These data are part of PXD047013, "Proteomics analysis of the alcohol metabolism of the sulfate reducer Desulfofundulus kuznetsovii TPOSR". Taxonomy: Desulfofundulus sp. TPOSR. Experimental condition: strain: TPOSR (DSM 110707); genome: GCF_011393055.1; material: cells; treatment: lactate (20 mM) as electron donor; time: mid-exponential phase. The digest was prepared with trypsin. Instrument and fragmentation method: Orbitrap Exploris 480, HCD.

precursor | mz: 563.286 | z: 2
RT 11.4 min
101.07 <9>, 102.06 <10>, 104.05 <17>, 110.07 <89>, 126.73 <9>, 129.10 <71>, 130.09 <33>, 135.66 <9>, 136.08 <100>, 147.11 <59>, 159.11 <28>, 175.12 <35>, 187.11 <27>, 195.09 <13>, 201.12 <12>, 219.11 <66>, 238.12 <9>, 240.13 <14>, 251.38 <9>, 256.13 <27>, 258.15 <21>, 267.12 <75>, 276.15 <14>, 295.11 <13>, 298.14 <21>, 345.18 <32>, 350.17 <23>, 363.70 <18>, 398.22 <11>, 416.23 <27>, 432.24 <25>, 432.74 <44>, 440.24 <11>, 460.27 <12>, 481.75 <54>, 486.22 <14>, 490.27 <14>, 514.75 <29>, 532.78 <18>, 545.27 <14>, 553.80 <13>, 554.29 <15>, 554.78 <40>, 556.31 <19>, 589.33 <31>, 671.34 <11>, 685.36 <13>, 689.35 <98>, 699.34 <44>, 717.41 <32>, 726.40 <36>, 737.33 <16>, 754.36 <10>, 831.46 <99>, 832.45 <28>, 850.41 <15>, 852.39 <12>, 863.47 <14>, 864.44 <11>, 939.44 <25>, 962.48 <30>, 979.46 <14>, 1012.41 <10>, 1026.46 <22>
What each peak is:
- Imm-Y, 136.08
- y7, 831.46
- a2, 267.12
- y1-H2O, 129.10
- y1, 147.11
- y8++, 481.75
- prec-NH3++, 554.78
- y1-NH3, 130.09
- y6, 717.41
- y5, 589.33
- y8, 962.48
- y7++, 416.23
- y2-H2O, 258.15
- Imm-M, 104.05
- b6, 737.33
- b7, 850.41
- b8, 979.46
- y2, 276.15
- b2, 295.11
- y4, 460.27
- Imm-E, 102.06
Best hit: YMNKEALEK [almost certain]
Calculated mass: 1124.5536 Da
Bond coverage: 8 of 8
Protein: Histidine biosynthesis bifunctional protein HisIE (hisI, A0A1M6IUC1)
Protein positions: 33-41
Cleavage: one end was not made by the enzyme